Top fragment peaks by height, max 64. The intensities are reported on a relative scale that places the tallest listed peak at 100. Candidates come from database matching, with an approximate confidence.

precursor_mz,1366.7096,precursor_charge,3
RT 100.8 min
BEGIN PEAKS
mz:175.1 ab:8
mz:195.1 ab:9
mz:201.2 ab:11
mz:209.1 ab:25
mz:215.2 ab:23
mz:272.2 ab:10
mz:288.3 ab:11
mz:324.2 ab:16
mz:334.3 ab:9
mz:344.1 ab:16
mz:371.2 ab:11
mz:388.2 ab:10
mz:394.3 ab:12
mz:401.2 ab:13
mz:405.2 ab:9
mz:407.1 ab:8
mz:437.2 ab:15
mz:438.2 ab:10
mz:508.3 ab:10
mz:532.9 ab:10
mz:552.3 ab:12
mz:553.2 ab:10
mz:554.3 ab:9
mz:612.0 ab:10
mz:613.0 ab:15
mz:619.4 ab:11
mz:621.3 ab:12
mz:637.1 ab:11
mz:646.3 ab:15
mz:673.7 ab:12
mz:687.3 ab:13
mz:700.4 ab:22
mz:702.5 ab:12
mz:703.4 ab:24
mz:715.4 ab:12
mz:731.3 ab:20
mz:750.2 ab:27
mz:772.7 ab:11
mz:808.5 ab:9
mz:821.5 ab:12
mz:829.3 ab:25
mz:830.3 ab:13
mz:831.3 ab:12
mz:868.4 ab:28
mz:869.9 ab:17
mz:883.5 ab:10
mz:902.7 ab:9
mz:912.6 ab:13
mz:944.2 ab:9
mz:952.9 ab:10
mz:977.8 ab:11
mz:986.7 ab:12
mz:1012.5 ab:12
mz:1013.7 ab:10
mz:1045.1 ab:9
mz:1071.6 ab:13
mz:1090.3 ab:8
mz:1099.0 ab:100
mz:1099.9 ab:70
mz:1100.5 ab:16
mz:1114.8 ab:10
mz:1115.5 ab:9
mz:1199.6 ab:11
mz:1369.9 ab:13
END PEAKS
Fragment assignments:
- y1, 175.1
- b2, 209.1
- y2, 288.3
- b3, 324.2
- y3, 401.2
- b4, 437.2
- b6-H2O, 619.4
- y6, 702.5
- b8, 821.5
- b18(2+), 902.7
- y20(2+), 1099.0
- y11, 1199.6
Rank 1: AHDLSLLASSGTHAVTNQVPPLEDYNPATSPVLTEALIR [90%]
Molecular formula: C180H289N49O60; Calculated monoisotopic mass: 4097.1069 Da; Precursor neutral mass: 4097.107 Da

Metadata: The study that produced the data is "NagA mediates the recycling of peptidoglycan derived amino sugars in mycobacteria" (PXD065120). The sample comes from Mycolicibacterium smegmatis. Recorded for this sample: material: whole cells; medium: Middlebrook 7H9; time: mid-exponential phase (OD600 0.8); genotype: nagA deletion mutant. The protein sample was treated with trypsin for digestion. What were the spectra measured on? Orbitrap Fusion. MS2 resolution: low (0.5 m/z tolerance).